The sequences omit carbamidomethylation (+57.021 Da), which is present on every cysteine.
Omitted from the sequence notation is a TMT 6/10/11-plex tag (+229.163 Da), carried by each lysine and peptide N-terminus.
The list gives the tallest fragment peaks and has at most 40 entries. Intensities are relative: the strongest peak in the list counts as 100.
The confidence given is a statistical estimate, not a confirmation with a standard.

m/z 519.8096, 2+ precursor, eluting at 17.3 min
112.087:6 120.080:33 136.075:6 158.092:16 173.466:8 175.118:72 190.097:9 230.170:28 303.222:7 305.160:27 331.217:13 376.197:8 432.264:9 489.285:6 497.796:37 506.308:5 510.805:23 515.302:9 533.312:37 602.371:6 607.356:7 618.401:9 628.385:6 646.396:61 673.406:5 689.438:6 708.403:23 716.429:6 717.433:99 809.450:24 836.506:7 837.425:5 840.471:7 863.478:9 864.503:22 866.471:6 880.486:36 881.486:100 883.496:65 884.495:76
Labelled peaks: immonium R-NH3 = 112.087, immonium F = 120.080, y(1)-NH3 = 158.092, y(1) = 175.118, intact tag = 230.170, a(1) = 303.222, y(2)-NH3 = 305.160, b(1) = 331.217, y(3)-NH3 = 376.197, b(2) = 432.264, y(4)-NH3 = 489.285, y(4) = 506.308, precursor-H2O^2+ = 510.805, b(3)-H2O = 515.302, b(3) = 533.312, y(5) = 607.356, a(4) = 618.401, b(4)-H2O = 628.385, b(4) = 646.396, a(5) = 689.438, y(6) = 708.403, b(5) = 717.433, a(6) = 836.506, b(6) = 864.503
Likeliest peptide: TTTLAFR
Chance of being right: 99%
PTMs: only the fixed ones
Calculated monoisotopic mass: 1037.6072 Da
Precursor error: -2.5 ppm
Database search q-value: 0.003
Protein: Proteasome subunit beta (CTHT_0059780, G0SEU9)
Residues whose order the peaks leave open: none

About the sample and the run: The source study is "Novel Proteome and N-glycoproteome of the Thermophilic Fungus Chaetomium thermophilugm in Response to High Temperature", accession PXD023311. Source organism: Thermochaetoides thermophila. Conditions of this sample: strain: CGMCC 3.17990; material: mycelium; medium: CCM medium; time: 3 days growth; temperature: 30, 50 and 55 °C mixed in one TMT set; fraction: 8. The protease here was trypsin. Fragment spectra were generated by HCD and measured on Q Exactive Plus.